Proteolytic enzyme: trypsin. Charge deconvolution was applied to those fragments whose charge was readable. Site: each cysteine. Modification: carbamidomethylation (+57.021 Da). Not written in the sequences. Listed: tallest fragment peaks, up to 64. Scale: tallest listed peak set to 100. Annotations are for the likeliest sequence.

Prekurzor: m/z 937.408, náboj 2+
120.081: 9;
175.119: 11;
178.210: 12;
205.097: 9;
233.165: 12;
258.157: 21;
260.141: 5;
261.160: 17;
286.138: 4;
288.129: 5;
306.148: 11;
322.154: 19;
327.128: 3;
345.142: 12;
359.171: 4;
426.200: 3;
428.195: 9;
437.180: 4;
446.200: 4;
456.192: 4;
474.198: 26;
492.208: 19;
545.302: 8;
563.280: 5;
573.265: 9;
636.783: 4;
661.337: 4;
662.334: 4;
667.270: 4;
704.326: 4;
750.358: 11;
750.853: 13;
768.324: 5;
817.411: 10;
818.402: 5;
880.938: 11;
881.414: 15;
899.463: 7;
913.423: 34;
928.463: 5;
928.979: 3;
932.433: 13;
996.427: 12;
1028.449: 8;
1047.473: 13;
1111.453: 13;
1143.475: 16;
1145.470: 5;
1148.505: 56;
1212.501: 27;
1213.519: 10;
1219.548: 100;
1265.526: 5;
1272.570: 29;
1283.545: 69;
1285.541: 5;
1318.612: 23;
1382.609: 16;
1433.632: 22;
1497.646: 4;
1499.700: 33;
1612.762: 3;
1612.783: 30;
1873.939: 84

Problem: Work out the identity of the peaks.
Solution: 175.119 is y_1 | 322.154 is y_2 | 437.180 is y_3 | 667.270 is y_5 | 768.324 is y_6 | 881.414 is y_7 | 996.427 is y_8 | 1111.453 is y_9 | 1212.501 is y_10 | 1283.545 is y_11 | 1382.609 is y_12 | 1497.646 is y_13 | 205.097 is b_2 | 306.148 is b_3 | 492.208 is b_5 | 258.157 is y_2-CH4SO | 704.326 is y_6-CH4SO | 932.433 is y_8-CH4SO | 1148.505 is y_10-CH4SO | 1219.548 is y_11-CH4SO | 1265.526 is y_11-H2O | 1318.612 is y_12-CH4SO | 1433.632 is y_13-CH4SO | 288.129 is b_3-H2O | 359.171 is b_4-H2O | 474.198 is b_5-H2O | 573.265 is b_6-H2O | 286.138 is internal ADV | 345.142 is internal GTAD | 120.081 is imm F

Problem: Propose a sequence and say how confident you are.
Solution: {"FGTADVATDDLTTEDM(+15.99)R": "confident"}

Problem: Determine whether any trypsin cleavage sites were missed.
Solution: Zero missed sites.

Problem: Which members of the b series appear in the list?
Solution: b2, b3 and b5.

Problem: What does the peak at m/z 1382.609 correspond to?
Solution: mz=1382.609; ion=y_12; description=the last 12 residues (VATDDLTTEDMR), charge 1+

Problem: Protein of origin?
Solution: DNA replication licensing factor MCM6 (LOC113495298, A0A7E5VN70, Trichoplusia ni), residues 309 to 325.